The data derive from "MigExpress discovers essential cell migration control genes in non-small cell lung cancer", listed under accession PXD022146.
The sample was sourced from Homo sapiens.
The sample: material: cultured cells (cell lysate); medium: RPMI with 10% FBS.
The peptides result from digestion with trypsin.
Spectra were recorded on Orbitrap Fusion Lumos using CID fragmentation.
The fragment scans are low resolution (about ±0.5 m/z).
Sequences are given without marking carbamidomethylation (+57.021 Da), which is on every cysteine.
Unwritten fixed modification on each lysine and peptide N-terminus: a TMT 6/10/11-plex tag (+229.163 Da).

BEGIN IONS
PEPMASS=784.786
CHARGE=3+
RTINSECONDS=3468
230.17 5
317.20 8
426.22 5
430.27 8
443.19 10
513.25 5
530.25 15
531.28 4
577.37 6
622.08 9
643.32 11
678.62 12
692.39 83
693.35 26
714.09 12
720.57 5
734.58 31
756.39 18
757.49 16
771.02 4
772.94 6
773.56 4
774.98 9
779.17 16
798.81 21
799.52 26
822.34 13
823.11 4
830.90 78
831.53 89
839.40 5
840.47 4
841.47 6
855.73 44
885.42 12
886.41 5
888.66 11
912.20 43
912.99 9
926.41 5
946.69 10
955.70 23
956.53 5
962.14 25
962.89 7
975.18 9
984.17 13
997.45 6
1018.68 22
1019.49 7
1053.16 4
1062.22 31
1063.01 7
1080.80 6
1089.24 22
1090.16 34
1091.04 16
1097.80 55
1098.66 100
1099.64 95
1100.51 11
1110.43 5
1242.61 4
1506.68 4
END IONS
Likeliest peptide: SIFDFSALKELLSGPNR, 99%
Modifications: only the fixed ones | Chemical formula: C102[13C]8H176N24[15N]2O30 | Calculated mass: 2351.3255 Da | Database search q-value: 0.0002 | From protein: Phosphoglucomutase-1 (PGM1, P36871) | Location: 201-217 | Neutral mass: 2351.336 Da | Order not fixed by the main ion series: P15-R17
Assignments:
m/z 317.20: b1
m/z 426.22: y4-NH3
m/z 430.27: b2
m/z 443.19: y4
m/z 513.25: y5-NH3
m/z 530.25: y5
m/z 531.28: y5 M+1
m/z 577.37: b3
m/z 622.08: y9^2
m/z 643.32: y6
m/z 678.62: y10^2
m/z 692.39: b4
m/z 693.35: b4 M+1
m/z 714.09: y11^2
m/z 734.58: b9^2
m/z 756.39: y7
m/z 779.17: p-H2O^3
m/z 798.81: b10^2
m/z 830.90: y13^2
m/z 839.40: b5
m/z 855.73: b11^2
m/z 885.42: y8
m/z 886.41: y8 M+1
m/z 888.66: y14^2
m/z 912.20: b12^2
m/z 926.41: b6
m/z 946.69: b13-H2O^2
m/z 955.70: b13^2
m/z 962.14: y15^2
m/z 975.18: b14-H2O^2
m/z 984.17: b14^2
m/z 997.45: b7
m/z 1018.68: y16^2
m/z 1080.80: b16-H2O^2
m/z 1110.43: b8
m/z 1242.61: y9